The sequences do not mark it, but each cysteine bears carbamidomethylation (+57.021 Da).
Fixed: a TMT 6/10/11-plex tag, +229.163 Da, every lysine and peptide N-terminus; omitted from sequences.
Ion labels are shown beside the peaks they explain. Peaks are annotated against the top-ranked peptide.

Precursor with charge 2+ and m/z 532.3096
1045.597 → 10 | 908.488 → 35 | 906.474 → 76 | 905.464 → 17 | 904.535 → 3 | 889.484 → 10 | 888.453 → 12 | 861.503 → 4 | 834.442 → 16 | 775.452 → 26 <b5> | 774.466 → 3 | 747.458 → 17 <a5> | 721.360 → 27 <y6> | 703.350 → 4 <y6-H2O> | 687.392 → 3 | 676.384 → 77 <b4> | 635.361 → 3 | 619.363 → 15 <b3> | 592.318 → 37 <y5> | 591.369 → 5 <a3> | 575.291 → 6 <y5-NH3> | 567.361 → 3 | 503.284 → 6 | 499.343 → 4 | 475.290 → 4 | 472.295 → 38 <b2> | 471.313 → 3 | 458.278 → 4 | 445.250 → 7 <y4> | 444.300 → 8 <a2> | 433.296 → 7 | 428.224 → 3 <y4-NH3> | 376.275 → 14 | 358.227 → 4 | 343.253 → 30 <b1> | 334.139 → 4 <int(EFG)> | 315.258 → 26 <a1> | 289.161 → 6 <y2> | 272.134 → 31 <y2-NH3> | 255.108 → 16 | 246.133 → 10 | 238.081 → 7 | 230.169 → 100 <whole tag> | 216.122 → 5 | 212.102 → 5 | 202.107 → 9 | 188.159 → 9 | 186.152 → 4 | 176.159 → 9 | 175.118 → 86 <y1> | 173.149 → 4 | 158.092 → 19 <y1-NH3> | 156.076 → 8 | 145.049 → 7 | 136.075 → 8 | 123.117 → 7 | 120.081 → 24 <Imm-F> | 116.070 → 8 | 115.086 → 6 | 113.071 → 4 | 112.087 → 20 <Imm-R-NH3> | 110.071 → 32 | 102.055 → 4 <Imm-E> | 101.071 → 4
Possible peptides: {"IEFGVNR": "firm"}
Modified residues: only the fixed ones; Precursor error: +2.0 ppm; Explained intensity: 61%; Backbone bonds with an ion: 6 of 6; From protein: PurE domain-containing protein (NEMVEDRAFT_v1g142804, A7T273); Protein positions: 190-196; Neutral mass: 1062.605 Da; Order not fixed by the main ion series: none

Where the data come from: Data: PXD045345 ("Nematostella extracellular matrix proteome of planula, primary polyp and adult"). Source species: Nematostella vectensis. For digestion, trypsin was used. Data acquired on Q Exactive.